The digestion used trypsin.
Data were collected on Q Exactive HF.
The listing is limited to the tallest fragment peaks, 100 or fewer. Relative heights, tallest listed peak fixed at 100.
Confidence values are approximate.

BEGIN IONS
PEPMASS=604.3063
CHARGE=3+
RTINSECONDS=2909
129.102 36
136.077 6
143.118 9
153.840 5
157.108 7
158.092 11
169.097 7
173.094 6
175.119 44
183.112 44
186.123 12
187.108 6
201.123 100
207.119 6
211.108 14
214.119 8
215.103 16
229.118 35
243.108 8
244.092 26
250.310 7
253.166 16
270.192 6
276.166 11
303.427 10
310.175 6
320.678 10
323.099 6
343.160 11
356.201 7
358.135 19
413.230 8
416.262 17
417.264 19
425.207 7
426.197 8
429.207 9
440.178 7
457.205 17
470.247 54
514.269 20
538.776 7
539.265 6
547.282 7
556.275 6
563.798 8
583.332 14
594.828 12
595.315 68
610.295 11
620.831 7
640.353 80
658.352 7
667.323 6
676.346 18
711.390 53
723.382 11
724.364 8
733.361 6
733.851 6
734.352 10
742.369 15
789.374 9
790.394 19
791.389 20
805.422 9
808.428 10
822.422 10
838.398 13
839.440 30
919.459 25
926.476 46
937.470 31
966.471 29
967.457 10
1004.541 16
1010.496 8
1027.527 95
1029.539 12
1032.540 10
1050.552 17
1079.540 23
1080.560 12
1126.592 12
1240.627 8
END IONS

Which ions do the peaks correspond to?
{"y(1)": 175.119, "y(2)": 276.166, "y(3)": 413.230, "y(3)²⁺": 207.119, "y(4)": 470.247, "y(5)": 583.332, "y(6)": 640.353, "y(6)²⁺": 320.678, "y(7)": 711.390, "y(7)²⁺": 356.201, "y(8)": 839.440, "y(9)": 926.476, "y(10)": 1027.527, "y(10)²⁺": 514.269, "y(11)": 1126.592, "y(11)²⁺": 563.798, "y(12)": 1240.627, "y(12)²⁺": 620.831, "y(14)²⁺": 742.369, "b(2)": 229.118, "y(1)-H2O": 157.108, "y(1)-NH3": 158.092, "y(8)-NH3": 822.422, "y(10)-NH3": 1010.496, "y(13)-NH3²⁺": 676.346, "y(14)-H2O²⁺": 733.361, "y(14)-NH3²⁺": 733.851, "b(2)-H2O": 211.108, "b(3)-H2O": 310.175, "b(4)-H2O": 425.207, "a(2)": 201.123, "int NV-CO": 186.123, "int VD-CO": 187.108, "int NV": 214.119, "int VD": 215.103, "int QN": 243.108, "int DQ": 244.092, "int VDQ": 343.160, "int DQN": 358.135, "int VDQN": 457.205, "y(14)-NH3²⁺ M+1": 734.352}

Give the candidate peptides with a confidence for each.
#1 EVVDQNVTSQAGIGHTR	very strong

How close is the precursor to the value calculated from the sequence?
Error +0.1 ppm vs. calculated m/z 604.3063.